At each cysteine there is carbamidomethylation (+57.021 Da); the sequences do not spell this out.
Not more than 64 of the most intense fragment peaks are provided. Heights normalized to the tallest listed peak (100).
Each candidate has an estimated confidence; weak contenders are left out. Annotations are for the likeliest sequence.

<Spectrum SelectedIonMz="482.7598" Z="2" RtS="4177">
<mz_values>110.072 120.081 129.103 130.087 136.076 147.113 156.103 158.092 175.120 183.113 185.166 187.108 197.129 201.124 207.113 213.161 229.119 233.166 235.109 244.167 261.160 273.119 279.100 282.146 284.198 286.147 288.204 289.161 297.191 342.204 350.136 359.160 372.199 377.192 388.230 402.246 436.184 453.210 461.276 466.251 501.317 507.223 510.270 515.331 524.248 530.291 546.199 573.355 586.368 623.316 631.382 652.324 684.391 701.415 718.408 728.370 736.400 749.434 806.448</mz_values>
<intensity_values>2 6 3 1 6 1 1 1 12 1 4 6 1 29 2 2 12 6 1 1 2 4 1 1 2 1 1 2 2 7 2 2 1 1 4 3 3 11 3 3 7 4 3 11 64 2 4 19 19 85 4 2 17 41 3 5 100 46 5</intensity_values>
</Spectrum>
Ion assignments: 136.076 (imm(Y)), 158.092 (y1-NH3+), 175.120 (y1+), 185.166 (int. LV-CO), 201.124 (a2+), 207.113 (int. AY-CO), 213.161 (int. LV), 229.119 (b2+), 235.109 (int. AY), 273.119 (y2-NH3+), 279.100 (int. YD), 284.198 (int. LVA), 342.204 (b3+), 350.136 (int. AYD), 436.184 (y3-NH3+), 453.210 (y3+), 507.223 (y4-NH3+), 524.248 (y4+), 623.316 (y5+), 736.400 (y6+)
Ranked matches:
#1 DILVAYDR	0.99
PTMs: none
Precursor error: +2.6 ppm
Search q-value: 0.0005
Residues the ladder does not order: D1-I2, Y6-D7

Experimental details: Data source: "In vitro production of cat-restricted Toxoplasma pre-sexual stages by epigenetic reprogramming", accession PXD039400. Organisms in this study: Homo sapiens and Toxoplasma gondii RH. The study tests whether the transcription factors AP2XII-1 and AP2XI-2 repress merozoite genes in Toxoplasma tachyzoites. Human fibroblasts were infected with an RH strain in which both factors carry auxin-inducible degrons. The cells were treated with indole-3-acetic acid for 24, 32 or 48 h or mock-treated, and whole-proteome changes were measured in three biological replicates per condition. Sample conditions: strain: RH AP2XII-1 mAID / AP2XI-2 mAID; material: infected human foreskin fibroblast cells; genotype: AP2XII-1 and AP2XI-2 conditional double knockdown (auxin-inducible degron); treatment: indole-3-acetic acid (AP2 depletion); time: 48 h; medium: DMEM with 10% fetal bovine serum. Digestion: trypsin. The mass spectrometer used for acquisition was Q Exactive HF.